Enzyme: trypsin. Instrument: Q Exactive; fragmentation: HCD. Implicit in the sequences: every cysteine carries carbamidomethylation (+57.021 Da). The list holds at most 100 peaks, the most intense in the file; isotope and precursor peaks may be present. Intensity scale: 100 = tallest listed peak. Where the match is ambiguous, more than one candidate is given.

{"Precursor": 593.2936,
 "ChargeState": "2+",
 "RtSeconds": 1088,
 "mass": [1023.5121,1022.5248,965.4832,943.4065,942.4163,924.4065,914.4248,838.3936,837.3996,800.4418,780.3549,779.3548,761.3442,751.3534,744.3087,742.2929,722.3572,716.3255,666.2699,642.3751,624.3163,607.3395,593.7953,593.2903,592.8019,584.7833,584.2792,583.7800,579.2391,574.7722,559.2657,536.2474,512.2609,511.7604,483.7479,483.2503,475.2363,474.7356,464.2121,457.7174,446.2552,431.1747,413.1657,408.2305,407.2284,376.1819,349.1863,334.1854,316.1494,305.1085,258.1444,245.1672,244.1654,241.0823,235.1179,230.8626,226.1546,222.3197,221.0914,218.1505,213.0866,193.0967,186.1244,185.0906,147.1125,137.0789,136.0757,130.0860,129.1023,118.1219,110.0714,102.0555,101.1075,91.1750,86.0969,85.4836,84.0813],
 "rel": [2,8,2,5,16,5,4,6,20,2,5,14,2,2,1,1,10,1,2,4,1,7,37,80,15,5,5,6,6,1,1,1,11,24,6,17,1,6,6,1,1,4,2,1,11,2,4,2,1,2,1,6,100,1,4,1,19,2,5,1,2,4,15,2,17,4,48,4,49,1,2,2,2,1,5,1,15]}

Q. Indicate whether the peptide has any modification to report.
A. No modifications to list.

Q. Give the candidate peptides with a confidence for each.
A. YGKDDSLYPK (confidence 99%)

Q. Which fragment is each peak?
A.
m/z 147.1125: y1
m/z 244.1654: y2
m/z 407.2284: y3
m/z 607.3395: y5
m/z 837.3996: y7
m/z 965.4832: y8
m/z 483.2503: y8^2+
m/z 511.7604: y9^2+
m/z 221.0914: b2
m/z 349.1863: b3
m/z 464.2121: b4
m/z 579.2391: b5
m/z 666.2699: b6
m/z 779.3548: b7
m/z 942.4163: b8
m/z 129.1023: y1-H2O
m/z 130.0860: y1-NH3
m/z 226.1546: y2-H2O
m/z 474.7356: y8-NH3^2+
m/z 761.3442: b7-H2O
m/z 924.4065: b8-H2O
m/z 193.0967: a2
m/z 914.4248: a8
m/z 593.2903: precursor^2+
m/z 186.1244: int(GK)
m/z 316.1494: int(DSL)
m/z 431.1747: int(DDSL)
m/z 84.0813: immonium K-NH3
m/z 86.0969: immonium L/I
m/z 101.1075: immonium K
m/z 136.0757: immonium Y
m/z 137.0789: immonium Y 13C
m/z 245.1672: y2 13C
m/z 408.2305: y3 13C
m/z 475.2363: y8-NH3^2+ 13C
m/z 483.7479: y8^2+ 13C
m/z 512.2609: y9^2+ 13C
m/z 593.7953: precursor^2+ 13C
m/z 780.3549: b7 13C

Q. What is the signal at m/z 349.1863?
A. The peak at m/z 349.1863 is b3: the first 3 residues (YGK), charge 1+.

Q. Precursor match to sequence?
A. Error in ppm: +1.1 (calculated m/z 593.2930).

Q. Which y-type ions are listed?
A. y1, y2, y3, y5, y7, y8 and y9.

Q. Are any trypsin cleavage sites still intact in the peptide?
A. Missed cleavage count: 1; located after K3.